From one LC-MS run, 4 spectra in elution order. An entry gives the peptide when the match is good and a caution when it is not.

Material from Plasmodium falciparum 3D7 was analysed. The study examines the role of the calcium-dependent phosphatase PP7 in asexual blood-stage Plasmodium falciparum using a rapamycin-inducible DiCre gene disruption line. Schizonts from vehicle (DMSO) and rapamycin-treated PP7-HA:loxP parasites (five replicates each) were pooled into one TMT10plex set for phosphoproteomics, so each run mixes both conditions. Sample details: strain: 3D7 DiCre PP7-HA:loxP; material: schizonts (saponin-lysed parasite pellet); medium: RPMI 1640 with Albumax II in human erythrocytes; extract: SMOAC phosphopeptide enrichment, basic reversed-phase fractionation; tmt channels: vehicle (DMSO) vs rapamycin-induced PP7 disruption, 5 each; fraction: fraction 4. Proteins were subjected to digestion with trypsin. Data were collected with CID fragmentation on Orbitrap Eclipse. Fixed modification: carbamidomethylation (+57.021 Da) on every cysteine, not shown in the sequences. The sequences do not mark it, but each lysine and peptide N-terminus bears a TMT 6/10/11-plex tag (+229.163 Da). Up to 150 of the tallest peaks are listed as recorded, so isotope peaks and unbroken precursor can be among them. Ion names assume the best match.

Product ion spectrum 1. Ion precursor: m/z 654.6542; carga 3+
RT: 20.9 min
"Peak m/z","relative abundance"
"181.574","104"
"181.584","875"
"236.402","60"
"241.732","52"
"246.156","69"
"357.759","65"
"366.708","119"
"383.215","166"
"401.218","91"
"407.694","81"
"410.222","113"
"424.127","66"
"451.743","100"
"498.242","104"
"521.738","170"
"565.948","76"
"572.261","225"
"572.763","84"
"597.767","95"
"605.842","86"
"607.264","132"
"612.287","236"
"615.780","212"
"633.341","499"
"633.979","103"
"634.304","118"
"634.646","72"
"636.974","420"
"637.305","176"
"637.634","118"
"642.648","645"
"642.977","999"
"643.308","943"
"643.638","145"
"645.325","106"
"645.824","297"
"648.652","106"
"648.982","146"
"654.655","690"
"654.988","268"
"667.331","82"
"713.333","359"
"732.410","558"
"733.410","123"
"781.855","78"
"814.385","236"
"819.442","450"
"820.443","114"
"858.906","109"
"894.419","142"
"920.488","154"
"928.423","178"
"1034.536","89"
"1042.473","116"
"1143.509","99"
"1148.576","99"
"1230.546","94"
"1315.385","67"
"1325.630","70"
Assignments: 246.156 y2+, 383.215 y3+, 407.694 y7++, 498.242 y4+, 521.738 y9++, 572.261 y10++, 572.763 y10++ 13C, 607.264 y11-NH3++, 612.287 y5+, 615.780 y11++, 633.341 b4+, 648.652 p-H2O+++, 648.982 p-NH3+++, 654.655 p+++, 654.988 p+++ 13C, 713.333 y6+, 732.410 b5+, 733.410 b5+ 13C, 814.385 y7+, 819.442 b6+, 820.443 b6+ 13C, 858.906 b14++, 894.419 b15++, 920.488 b7+, 928.423 y8+, 1034.536 b8+, 1042.473 y9+, 1143.509 y10+, 1148.576 b9+, 1230.546 y11+
Best candidate: TTSNVSTNNTTNDHAR 99%
Monoisotopic mass: 1960.9401 Da
Error: +0.3 ppm
Bonds covered: 12 of 15
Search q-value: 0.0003
Residues whose order the peaks leave open: T1-N4

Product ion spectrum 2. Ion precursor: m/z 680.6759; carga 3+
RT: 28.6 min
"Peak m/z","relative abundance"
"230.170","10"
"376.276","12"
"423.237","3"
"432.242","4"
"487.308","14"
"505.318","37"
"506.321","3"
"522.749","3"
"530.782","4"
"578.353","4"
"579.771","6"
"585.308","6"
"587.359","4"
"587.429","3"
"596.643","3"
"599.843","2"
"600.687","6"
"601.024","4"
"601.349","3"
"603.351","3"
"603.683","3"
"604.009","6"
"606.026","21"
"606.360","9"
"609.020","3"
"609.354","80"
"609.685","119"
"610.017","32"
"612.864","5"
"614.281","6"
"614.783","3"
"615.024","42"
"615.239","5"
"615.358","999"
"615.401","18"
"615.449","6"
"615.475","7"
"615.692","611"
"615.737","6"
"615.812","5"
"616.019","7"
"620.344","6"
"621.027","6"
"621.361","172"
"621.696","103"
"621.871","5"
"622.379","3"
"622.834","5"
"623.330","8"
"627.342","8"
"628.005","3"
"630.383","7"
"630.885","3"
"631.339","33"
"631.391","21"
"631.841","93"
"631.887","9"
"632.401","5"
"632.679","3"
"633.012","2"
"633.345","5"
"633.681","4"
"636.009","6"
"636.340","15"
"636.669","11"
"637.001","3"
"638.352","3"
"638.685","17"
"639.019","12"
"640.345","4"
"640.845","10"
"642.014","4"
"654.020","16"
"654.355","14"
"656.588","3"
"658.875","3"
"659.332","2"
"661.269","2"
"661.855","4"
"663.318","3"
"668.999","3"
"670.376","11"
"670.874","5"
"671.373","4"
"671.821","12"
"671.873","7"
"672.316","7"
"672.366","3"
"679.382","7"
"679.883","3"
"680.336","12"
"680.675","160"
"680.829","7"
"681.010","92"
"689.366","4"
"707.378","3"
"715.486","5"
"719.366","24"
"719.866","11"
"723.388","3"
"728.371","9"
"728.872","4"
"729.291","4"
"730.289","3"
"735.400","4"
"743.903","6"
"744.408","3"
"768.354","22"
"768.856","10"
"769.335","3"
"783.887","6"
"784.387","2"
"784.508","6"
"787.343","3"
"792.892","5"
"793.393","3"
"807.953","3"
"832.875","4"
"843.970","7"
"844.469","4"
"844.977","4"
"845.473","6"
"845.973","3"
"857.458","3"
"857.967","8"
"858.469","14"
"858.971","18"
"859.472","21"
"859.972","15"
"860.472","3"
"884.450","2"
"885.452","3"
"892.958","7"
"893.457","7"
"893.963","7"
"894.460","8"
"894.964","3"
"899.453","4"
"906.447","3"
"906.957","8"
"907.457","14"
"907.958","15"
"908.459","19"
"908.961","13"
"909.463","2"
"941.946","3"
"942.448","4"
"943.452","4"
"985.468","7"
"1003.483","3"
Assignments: 230.170 intact tag, 376.276 y1+, 423.237 y5-H3PO4++, 487.308 y2-H2O+, 505.318 y2+, 506.321 y2+ 13C, 522.749 y6++, 530.782 y7-H3PO4++, 578.353 b6-H3PO4++, 579.771 y7++, 587.429 b1+, 614.281 y8-H3PO4++, 614.783 y8-H3PO4++ 13C, 620.344 y3+, 627.342 b6++, 661.855 b7-H3PO4++, 680.675 p+++, 681.010 p+++ 13C, 689.366 y4-H3PO4+, 715.486 b2+, 719.366 b8-H3PO4++, 719.866 b8-H3PO4++ 13C, 768.354 b8++, 768.856 b8++ 13C, 769.335 y4-H2O+, 783.887 b9-H3PO4++, 784.387 b9-H3PO4++ 13C, 784.508 b3-H3PO4+, 787.343 y4+, 832.875 b9++, 845.473 y5-H3PO4+, 943.452 y5+
Best candidate: KQS[Phospho]NTRS[Phospho]DEK 30% / KQSNT[Phospho]RS[Phospho]DEK 15% / KQS[Phospho]NT[Phospho]RSDEK 10%
Too few site-determining ions to place the modification firmly.

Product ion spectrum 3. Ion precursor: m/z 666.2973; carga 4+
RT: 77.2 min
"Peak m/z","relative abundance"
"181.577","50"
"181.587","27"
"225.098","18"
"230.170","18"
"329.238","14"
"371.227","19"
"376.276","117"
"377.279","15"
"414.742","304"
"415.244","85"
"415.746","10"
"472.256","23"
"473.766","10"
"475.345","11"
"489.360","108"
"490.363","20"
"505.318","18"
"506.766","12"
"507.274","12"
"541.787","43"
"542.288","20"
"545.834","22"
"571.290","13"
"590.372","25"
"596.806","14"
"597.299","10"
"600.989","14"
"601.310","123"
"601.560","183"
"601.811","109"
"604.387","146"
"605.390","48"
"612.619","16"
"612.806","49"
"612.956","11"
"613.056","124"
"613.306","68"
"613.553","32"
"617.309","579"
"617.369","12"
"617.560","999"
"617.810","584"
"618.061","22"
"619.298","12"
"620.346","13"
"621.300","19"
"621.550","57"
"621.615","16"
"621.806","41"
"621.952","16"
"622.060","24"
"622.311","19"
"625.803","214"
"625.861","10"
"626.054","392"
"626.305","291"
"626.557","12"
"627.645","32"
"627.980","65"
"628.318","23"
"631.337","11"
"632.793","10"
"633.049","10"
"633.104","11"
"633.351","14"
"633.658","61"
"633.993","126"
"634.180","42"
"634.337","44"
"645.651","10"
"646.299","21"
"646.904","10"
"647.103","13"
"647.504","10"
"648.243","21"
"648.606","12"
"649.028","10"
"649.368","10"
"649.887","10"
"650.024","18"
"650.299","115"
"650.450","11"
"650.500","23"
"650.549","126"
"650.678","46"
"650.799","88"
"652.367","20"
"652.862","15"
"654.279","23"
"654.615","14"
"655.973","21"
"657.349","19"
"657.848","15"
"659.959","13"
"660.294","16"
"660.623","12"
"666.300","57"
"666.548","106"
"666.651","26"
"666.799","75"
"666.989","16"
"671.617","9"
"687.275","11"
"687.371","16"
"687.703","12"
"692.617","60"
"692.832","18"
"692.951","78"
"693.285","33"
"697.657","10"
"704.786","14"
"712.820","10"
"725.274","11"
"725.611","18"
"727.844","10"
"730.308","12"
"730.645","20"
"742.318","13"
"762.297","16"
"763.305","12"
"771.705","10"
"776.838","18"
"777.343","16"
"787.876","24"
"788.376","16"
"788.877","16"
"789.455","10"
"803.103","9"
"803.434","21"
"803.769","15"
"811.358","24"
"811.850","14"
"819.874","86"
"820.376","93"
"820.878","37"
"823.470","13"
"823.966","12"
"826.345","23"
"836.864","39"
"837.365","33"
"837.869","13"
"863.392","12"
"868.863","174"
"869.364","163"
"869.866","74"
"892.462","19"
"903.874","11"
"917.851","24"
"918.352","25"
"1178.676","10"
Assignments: 230.170 intact tag, 371.227 y4++, 376.276 y1+, 377.279 y1+ 13C, 414.742 y5++, 415.244 y5++ 13C, 415.746 y5++ 13C2, 472.256 y6++, 489.360 y2+, 490.363 y2+ 13C, 506.766 y7-H3PO4++, 541.787 b7-H3PO4++, 542.288 b7-H3PO4++ 13C, 571.290 y8-H3PO4++, 604.387 y3+, 605.390 y3+ 13C, 650.299 p-CH4SO++++, 650.549 p-CH4SO++++ 13C, 650.799 p-CH4SO++++ 13C2, 666.300 p++++, 666.548 p++++ 13C, 666.799 p++++ 13C2, 692.832 y10-H3PO4++, 725.274 b15+++, 725.611 b15+++ 13C, 727.844 b10-H3PO4++, 776.838 b10++, 777.343 b10++ 13C, 868.863 b12-H3PO4++, 869.364 b12-H3PO4++ 13C, 869.866 b12-H3PO4++ 13C2, 917.851 b12++, 918.352 b12++ 13C
Best candidate: M[Oxidation]RLGFYS[Phospho]NEES[Phospho]DSHDIK 98%
Monoisotopic mass: 2661.1589 Da
Error: +0.4 ppm
Bonds covered: 7 of 16
Residues whose order the peaks leave open: M1-E10

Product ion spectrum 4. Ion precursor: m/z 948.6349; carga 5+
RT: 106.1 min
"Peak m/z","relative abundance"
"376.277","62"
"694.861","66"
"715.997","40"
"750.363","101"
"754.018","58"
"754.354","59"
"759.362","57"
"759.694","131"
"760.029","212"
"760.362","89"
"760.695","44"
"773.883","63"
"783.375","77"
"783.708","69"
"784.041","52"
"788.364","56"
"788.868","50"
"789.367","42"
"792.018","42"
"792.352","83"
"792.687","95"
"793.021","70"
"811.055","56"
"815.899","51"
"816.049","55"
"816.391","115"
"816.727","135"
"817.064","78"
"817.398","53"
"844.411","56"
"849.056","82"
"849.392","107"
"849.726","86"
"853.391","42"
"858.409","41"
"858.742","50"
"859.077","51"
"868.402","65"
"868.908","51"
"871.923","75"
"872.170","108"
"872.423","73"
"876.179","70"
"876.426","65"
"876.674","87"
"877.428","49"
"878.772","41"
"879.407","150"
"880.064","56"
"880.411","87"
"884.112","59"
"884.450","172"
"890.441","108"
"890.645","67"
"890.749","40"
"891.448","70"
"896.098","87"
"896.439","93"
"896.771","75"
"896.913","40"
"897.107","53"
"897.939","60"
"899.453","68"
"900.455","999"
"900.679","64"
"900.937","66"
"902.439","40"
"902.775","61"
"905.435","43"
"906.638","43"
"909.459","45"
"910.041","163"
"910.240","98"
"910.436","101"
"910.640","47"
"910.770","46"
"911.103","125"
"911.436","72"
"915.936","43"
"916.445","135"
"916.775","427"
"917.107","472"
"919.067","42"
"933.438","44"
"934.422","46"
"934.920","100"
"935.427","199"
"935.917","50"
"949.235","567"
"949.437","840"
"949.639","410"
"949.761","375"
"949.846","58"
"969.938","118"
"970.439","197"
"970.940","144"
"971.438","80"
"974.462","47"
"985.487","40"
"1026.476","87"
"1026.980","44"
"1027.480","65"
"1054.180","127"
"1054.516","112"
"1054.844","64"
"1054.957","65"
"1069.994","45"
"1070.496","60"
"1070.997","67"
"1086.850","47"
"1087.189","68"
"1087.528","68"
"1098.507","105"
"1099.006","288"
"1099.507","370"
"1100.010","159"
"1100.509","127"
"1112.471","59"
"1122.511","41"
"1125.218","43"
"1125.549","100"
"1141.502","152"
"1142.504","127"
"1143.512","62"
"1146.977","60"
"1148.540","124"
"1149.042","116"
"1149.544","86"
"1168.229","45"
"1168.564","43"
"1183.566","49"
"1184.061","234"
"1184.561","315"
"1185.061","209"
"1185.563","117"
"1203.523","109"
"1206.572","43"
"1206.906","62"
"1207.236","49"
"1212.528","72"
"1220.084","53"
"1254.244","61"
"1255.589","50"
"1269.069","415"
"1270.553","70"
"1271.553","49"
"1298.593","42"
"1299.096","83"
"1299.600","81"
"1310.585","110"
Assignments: 750.363 b4+, 788.364 y12++, 788.868 y12++ 13C, 789.367 y12++ 13C2, 792.018 b15+++, 792.352 b15+++ 13C, 792.687 b15+++ 13C2, 793.021 b15+++ 13C3, 879.407 b5+, 880.411 b5+ 13C, 934.422 y14++, 934.920 y14++ 13C, 935.427 y14++ 13C2, 969.938 y15++, 970.439 y15++ 13C, 970.940 y15++ 13C2, 971.438 y15++ 13C3, 1026.476 b6+, 1027.480 b6+ 13C, 1069.994 y17++, 1070.496 y17++ 13C, 1070.997 y17++ 13C2, 1098.507 y18++, 1141.502 b7+, 1142.504 b7+ 13C, 1143.512 b7+ 13C2, 1183.566 y20++, 1270.553 b8+, 1271.553 b8+ 13C
Best candidate: YQNDEFDENVS[Phospho]HKNDAVGSIAYEMEQNEINEQERR 90%
Monoisotopic mass: 4738.1285 Da
Error: +2.0 ppm
Bonds covered: 11 of 34
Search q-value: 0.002
Residues whose order the peaks leave open: Y1-D4, N9-D15, A16-V17, S19-I20, Y22-E23, M24-R35